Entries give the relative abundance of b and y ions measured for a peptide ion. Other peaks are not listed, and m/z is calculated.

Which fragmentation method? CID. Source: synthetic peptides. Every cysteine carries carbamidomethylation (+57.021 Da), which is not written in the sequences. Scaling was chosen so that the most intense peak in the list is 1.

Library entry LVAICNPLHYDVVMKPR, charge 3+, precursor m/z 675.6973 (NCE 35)
213.160; 0.03 (b2+)
284.197; 0.02 (b3+)
365.226; 0.02 (y6++)
531.307; 0.03 (y4+)
630.376; 0.03 (y5+)
648.824; 0.02 (b11++)
729.444; 0.01 (y6+)
734.890; 0.08 (y12++)
768.407; 0.07 (b7+)
814.905; 0.36 (y13++)
871.447; 0.20 (y14++)
906.966; 1.00 (y15++)
956.500; 0.03 (y16++)

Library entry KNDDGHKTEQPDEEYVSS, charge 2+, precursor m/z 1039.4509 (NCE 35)
358.172; 0.03 (b3+)
455.214; 0.02 (y4+)
473.199; 0.11 (b4+)
667.279; 0.09 (b6+)
683.305; 0.02 (b12++)
713.299; 0.02 (y6+)
747.826; 0.03 (b13++)
795.374; 0.16 (b7+)
803.355; 0.04 (y14++)
812.348; 0.08 (b14++)
828.326; 0.02 (y7+)
860.868; 0.05 (y15++)
893.879; 0.32 (b15++)
896.422; 0.02 (b8+)
918.382; 0.03 (y16++)
925.379; 0.30 (y8+)
943.414; 1.00 (b16++)
975.403; 0.11 (y17++)
986.930; 0.39 (b17++)
1025.465; 0.11 (b9+)
1053.437; 0.04 (y9+)
1153.523; 0.39 (b10+)
1182.480; 0.01 (y10+)
1250.576; 0.01 (b11+)
1283.527; 0.05 (y11+)
1365.603; 0.16 (b12+)
1411.622; 0.06 (y12+)
1494.646; 0.04 (b13+)
1548.681; 0.01 (y13+)
1605.703; 0.17 (y14+)
1623.688; 0.03 (b14+)
1720.730; 0.05 (y15+)

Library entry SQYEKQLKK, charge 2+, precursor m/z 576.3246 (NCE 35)
216.098; 0.47 (b2+)
258.679; 0.03 (y4++)
275.208; 0.12 (y2+)
379.161; 0.19 (b3+)
387.248; 0.02 (y6++)
388.292; 0.12 (y3+)
468.779; 0.60 (y7++)
503.272; 0.12 (b8++)
508.204; 0.20 (b4+)
516.350; 0.20 (y4+)
532.809; 0.09 (y8++)
636.299; 0.08 (b5+)
644.445; 0.49 (y5+)
764.357; 0.24 (b6+)
773.488; 0.41 (y6+)
877.441; 0.73 (b7+)
936.551; 1.00 (y7+)
1005.536; 0.62 (b8+)